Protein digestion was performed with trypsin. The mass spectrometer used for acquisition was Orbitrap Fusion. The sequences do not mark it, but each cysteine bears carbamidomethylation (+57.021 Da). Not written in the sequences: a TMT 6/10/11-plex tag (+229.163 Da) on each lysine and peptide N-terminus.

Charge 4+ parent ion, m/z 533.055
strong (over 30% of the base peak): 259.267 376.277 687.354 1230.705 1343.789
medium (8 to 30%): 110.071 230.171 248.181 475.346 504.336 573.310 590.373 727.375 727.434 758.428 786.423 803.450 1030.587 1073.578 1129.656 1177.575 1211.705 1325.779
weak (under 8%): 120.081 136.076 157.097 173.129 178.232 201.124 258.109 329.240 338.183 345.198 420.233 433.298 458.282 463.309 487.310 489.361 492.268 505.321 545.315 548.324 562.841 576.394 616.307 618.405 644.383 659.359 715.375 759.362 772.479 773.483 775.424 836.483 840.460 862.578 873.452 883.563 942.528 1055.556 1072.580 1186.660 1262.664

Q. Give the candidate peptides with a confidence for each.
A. VEDNVLTVARPSDQK (0.99)

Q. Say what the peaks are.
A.
y1 +K: 376.277
y2 +Q: 504.336
y5 +PSD: 803.450
y7 +AR: 1030.587
y8 +V: 1129.656
y9 +T: 1230.705
y10 +L: 1343.789
b1 +V: 329.240
b2 +E: 458.282
b3 +D: 573.310
b4 +N: 687.354
b5 +V: 786.423
y2-NH3: 487.310
y6-NH3: 942.528
y10-H2O: 1325.779
a3: 545.315
a4: 659.359
a5: 758.428
int(TV-CO): 173.129
int(TV): 201.124
whole tag: 230.171

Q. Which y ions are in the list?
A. y1, y2, y5, y7, y8, y9 and y10.